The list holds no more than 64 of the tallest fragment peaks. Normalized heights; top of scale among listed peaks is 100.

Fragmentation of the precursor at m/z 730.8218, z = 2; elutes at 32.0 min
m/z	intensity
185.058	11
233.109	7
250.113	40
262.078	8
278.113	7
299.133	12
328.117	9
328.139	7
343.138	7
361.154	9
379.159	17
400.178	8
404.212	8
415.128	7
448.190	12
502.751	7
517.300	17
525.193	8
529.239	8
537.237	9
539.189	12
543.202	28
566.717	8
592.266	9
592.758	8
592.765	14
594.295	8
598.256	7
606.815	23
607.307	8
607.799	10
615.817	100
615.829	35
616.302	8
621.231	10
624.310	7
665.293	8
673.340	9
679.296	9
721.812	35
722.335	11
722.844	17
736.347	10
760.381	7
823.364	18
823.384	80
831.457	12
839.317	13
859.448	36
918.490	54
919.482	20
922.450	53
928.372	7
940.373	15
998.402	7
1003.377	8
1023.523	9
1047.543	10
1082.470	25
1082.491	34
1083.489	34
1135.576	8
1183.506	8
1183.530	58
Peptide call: NYTC[Carbamidomethyl]VSYDVDPK [99%]
Mods: carbamidomethylation on C4; Intensity explained: 34%; Bond coverage: 6 of 11; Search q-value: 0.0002; Source protein: Serine hydroxymethyltransferase (glyA, A0ABY6HW69); Organism: Candidatus Lokiarchaeum; Observed mass: 1459.629 Da; Order not shown by the fragments: N1-Y2, Y7-D8, V9-K12
Fragment matches: 278.113 (b2), 361.154 (b3-H2O), 379.159 (b3), 539.189 (b4), 592.266 (y10++), 621.231 (b5-NH3), 665.293 (y11-NH3++), 721.812 (precursor-H2O++), 736.347 (y6), 823.384 (y7), 922.450 (y8), 1003.377 (b8), 1082.491 (y9), 1083.489 (y9 isotope), 1183.530 (y10)
Looks chimeric with: DDPSQSTNVLGEAK (2+), giving 404.212 (y4), 517.300 (y5), 543.202 (b5), 831.457 (y8), 918.490 (y9)

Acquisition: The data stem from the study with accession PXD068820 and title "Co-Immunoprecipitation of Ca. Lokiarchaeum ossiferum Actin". Organism of origin: Candidatus Lokiarchaeum ossiferum. Sample conditions: material: formaldehyde-crosslinked cell lysate; treatment: IgG beads (control); extract: immunoprecipitation, on-bead digest. The proteins had been digested by trypsin. Spectra were acquired on timsTOF HT.